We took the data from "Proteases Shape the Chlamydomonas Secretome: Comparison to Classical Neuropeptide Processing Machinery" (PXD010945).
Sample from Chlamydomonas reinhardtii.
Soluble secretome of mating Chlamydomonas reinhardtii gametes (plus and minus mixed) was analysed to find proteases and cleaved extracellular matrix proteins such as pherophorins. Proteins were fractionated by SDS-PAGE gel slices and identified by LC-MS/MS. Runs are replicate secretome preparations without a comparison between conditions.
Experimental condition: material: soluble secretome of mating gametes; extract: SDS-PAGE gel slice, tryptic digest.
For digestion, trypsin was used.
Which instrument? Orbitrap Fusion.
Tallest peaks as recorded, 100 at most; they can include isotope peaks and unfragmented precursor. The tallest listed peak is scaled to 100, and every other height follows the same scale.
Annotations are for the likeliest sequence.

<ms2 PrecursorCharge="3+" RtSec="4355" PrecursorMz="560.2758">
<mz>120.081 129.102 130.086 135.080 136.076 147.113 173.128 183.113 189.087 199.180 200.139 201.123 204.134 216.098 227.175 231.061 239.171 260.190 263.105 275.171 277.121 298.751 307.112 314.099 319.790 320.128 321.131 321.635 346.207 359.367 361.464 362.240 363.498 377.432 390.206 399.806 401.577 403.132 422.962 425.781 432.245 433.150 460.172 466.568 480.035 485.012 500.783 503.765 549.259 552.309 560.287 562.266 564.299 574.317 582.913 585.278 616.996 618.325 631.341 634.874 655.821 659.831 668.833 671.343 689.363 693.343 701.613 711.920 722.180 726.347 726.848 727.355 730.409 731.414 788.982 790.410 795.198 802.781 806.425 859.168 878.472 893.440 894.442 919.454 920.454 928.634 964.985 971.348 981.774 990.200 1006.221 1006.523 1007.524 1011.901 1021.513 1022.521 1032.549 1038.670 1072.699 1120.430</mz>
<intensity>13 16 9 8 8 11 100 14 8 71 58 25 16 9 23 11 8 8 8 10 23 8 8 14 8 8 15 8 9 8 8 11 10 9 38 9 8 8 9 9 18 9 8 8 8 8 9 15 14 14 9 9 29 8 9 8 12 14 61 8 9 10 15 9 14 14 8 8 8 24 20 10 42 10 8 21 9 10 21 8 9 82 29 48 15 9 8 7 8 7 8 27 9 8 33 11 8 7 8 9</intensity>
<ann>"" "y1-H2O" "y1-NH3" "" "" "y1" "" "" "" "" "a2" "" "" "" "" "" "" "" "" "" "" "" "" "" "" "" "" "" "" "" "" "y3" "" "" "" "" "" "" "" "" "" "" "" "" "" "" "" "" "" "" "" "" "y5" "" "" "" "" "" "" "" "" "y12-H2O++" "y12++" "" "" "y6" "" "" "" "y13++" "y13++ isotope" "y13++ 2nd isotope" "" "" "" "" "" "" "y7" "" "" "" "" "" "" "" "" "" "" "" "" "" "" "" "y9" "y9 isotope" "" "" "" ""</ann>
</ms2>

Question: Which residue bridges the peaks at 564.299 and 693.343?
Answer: Spacing 129.044 -> glutamate (E), residue mass 129.043.

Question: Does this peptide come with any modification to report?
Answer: None.

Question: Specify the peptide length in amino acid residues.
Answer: Residues: 15.

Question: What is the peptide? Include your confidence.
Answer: NLDDTVSQLESDSKK
Est. probability: 0.99

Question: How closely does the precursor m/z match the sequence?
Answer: The computed m/z is 560.2759; the error is therefore -0.1 ppm.

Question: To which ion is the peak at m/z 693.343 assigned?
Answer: m/z 693.343 corresponds to y6, i.e. the last 6 residues (ESDSKK), charge 1+.

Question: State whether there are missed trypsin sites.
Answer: Missed sites: 1, after K14.